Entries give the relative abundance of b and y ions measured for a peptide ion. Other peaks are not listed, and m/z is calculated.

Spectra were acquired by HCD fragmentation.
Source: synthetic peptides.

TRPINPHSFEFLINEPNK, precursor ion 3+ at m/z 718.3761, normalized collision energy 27
147.113 8 y1+
258.156 16 b2+
261.156 8 y2+
291.672 8 b5++
340.198 12 b6++
358.208 69 y3+
408.727 48 b7++
452.243 76 b8++
468.293 8 b4+
487.251 10 y4+
525.778 15 b9++
582.336 69 b5+
590.299 100 b10++
601.294 32 y5+
663.833 84 b11++
679.389 6 b6+
714.378 41 y6+
720.375 79 b12++
737.870 2 y12++
776.917 27 b13++
786.396 16 y13++
816.448 15 b7+
827.462 30 y7+
833.939 25 b14++
843.418 2 y14++
898.460 44 b15++
903.480 4 b8+
946.986 1 b16++
948.486 18 y16++
974.531 39 y8+
1004.008 5 b17++
1103.573 26 y9+
1179.591 4 b10+
1250.642 31 y10+
1326.659 1 b11+
1337.674 41 y11+
1439.743 2 b12+
1474.733 2 y12+
1552.827 1 b13+

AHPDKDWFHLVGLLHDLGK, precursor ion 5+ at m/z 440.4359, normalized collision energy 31
147.113 11 y1+
204.134 20 y2+
209.103 100 b2+
285.156 12 y5++
306.156 2 b3+
317.218 20 y3+
341.698 7 y6++
398.240 3 y7++
401.240 4 y11+++
421.183 2 b4+
426.751 17 y8++
432.245 24 y4+
476.285 8 y9++
506.261 7 b13+++
532.827 3 y10++
549.278 2 b5+
567.759 6 b9++
569.304 26 y5+
593.330 2 y15+++
601.356 6 y11++
624.301 2 b10++
631.672 2 y16+++
674.890 1 y12++
682.388 12 y6+
702.346 4 b12++
758.888 1 b13++
795.472 3 y7+
825.444 3 y14++
852.494 18 y8+
951.562 7 y9+
1064.646 3 y10+

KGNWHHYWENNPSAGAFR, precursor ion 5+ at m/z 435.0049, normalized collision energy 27
175.119 22 y1+
197.116 2 y3++
225.627 3 y4++
261.145 2 y5++
322.187 26 y2+
353.188 9 y7++
370.507 3 b8+++
380.686 5 b6++
393.224 12 y3+
413.521 3 b9+++
450.246 84 y4+
451.535 12 b10+++
462.217 6 b7++
486.246 2 b4+
489.550 17 b11+++
521.283 100 y5+
555.257 12 b8++
608.315 14 y6+
619.778 22 b9++
623.305 6 b5+
676.800 67 b10++
705.368 2 y7+
733.821 22 b11++
760.364 3 b6+
923.427 2 b7+

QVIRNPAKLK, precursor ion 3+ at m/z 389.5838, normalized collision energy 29
147.113 69 y1+
228.134 11 b2+
260.197 49 y2+
278.694 55 y5++
341.218 8 b3+
388.292 32 y3+
413.767 49 y7++
454.277 9 b8++
459.329 35 y4+
470.309 100 y8++
497.319 26 b4+
510.819 51 b9++
519.843 34 y9++
556.382 41 y5+
611.362 11 b5+
670.425 9 y6+
708.415 5 b6+
779.452 19 b7+

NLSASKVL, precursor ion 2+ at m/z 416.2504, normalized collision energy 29
132.102 25 y1+
228.134 57 b2+
231.170 13 y2+
315.166 6 b3+
359.265 17 y3+
446.297 25 y4+
517.334 26 y5+
604.366 100 y6+
717.451 5 y7+

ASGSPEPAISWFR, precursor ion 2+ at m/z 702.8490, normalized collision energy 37
159.076 16 b2+
175.119 13 y1+
216.098 3 b3+
303.130 6 b4+
322.187 4 y2+
438.740 13 y7++
508.267 7 y3+
529.225 1 b6+
595.299 25 y4+
708.383 14 y5+
779.420 12 y6+
876.473 100 y7+
1005.515 8 y8+
1102.568 42 y9+
1189.600 1 y10+
1246.621 3 y11+

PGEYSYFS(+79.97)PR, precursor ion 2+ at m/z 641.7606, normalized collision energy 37
155.081 66 b2+
175.119 24 y1+
272.172 100 y2+
284.124 80 b3+
439.170 4 y3+
447.187 10 b4+
534.219 3 b5+
586.238 2 y4+
749.302 3 y5+
836.334 6 y6+
999.397 2 y7+
1185.461 4 y9+

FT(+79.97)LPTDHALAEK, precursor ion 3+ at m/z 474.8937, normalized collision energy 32
147.113 19 y1+
276.155 6 y2+
329.090 3 b2+
334.690 5 y6++
347.193 9 y3+
392.203 2 y7++
442.727 8 y8++
460.277 10 y4+
491.254 100 y9++
531.314 14 y5+
547.796 6 y10++
668.373 12 y6+
783.400 13 y7+
884.447 20 y8+
981.500 34 y9+
1094.584 1 y10+

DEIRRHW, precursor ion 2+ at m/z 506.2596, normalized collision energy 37
205.097 50 y1+
245.077 50 b2+
335.685 43 b5++
342.156 61 y2+
384.225 100 y5++
404.215 61 b6++
448.746 93 y6++
498.257 54 y3+
670.363 50 b5+

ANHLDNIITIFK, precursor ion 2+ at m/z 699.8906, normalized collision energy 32
147.113 37 y1+
186.087 4 b2+
294.181 100 y2+
323.146 78 b3+
389.696 5 b7++
407.265 22 y3+
436.230 17 b4+
446.238 3 b8++
496.762 11 b9++
508.313 40 y4+
551.257 12 b5+
607.351 74 y10++
621.397 14 y5+
664.372 9 y11++
665.300 19 b6+
734.481 4 y6+
778.384 48 b7+
848.524 11 y7+
891.468 16 b8+
963.551 46 y8+
992.516 12 b9+
1076.635 34 y9+
1105.600 5 b10+
1213.694 5 y10+
1252.668 2 b11+

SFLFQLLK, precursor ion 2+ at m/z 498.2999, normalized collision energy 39
147.113 54 y1+
235.108 100 b2+
260.197 58 y2+
348.192 10 b3+
373.281 58 y3+
501.340 25 y4+
648.408 63 y5+
761.492 42 y6+

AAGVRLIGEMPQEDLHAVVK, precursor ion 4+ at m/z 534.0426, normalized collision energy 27
143.081 19 b2+
147.113 8 y1+
173.128 1 y3++
200.103 1 b3+
228.140 1 b5++
246.181 5 y2+
277.176 1 y5++
333.719 3 y6++
345.250 2 y3+
379.208 19 y10+++
416.287 4 y4+
422.889 4 y11+++
434.256 3 b9++
455.753 2 y8++
519.783 4 y9++
548.303 1 b11++
553.346 4 y5+
560.299 1 y15+++
568.309 100 y10++
612.332 3 b12++
633.829 13 y11++
645.356 2 y17+++
664.363 76 y18+++
666.430 3 y6+
681.441 3 b7+
688.042 21 y19+++
726.861 8 y13++
734.367 2 b14++
738.462 2 b8+
781.457 7 y7+
783.403 1 y14++
859.438 1 b16++
867.505 25 b9+
910.499 12 y8+
998.545 8 b10+
1038.558 5 y9+
1135.611 10 y10+

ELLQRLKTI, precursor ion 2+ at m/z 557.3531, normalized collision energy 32
132.102 19 y1+
233.150 66 y2+
243.134 53 b2+
361.245 9 y3+
436.290 31 y7++
441.282 6 b7++
491.806 47 b8++
492.832 6 y8++
630.430 22 y5+
640.378 9 b5+
753.462 19 b6+
758.488 62 y6+
871.572 100 y7+
881.557 88 b7+

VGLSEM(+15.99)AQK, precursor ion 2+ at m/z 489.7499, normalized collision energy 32
147.113 12 y1+
157.097 29 b2+
270.181 7 b3+
275.171 6 y2+
346.208 12 y3+
355.163 3 y6++
357.213 2 b4+
411.705 8 y7++
493.244 14 y4+
622.286 24 y5+
709.319 100 y6+
822.403 27 y7+
879.424 92 y8+